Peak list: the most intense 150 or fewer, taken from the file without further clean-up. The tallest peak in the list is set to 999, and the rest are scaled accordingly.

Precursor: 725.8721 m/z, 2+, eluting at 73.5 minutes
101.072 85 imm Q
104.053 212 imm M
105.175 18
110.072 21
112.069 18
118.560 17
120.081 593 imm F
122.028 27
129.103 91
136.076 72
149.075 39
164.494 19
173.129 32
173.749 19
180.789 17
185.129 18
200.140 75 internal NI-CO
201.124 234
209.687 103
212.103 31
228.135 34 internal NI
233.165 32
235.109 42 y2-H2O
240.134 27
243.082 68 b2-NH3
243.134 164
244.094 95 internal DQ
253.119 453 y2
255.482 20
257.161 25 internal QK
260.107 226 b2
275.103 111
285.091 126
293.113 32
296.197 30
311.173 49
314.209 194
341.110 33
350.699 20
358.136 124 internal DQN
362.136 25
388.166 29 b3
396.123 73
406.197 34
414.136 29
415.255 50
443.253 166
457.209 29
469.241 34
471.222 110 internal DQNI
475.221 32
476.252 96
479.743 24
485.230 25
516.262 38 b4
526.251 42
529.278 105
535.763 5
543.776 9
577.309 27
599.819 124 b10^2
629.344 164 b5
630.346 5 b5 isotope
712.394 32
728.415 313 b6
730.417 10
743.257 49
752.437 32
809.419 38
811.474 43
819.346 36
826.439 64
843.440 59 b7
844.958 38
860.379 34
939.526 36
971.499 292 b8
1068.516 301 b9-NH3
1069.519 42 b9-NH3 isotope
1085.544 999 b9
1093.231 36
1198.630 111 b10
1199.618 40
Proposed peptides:
1. MQQKLVDQNIFS	almost certain, 99%
Chemical formula: C63H103N17O20S; Monoisotopic mass: 1449.7286 Da; Mass error: +0.7 ppm; Protein match: Cathepsin D (CTSD, P07339); Position in protein: 219-230; Protein's organism: Homo sapiens; Observed mass: 1449.730 Da

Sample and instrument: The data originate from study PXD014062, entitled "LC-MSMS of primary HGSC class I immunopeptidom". Organism of origin: Homo sapiens. The sample: material: ovarian tumor tissue; clinical group: high-grade serous ovarian carcinoma; extract: MHC class I immunoprecipitated peptides (W6/32). Proteolytic digestion was not part of the sample preparation. Mass spectrometer used: Q Exactive HF.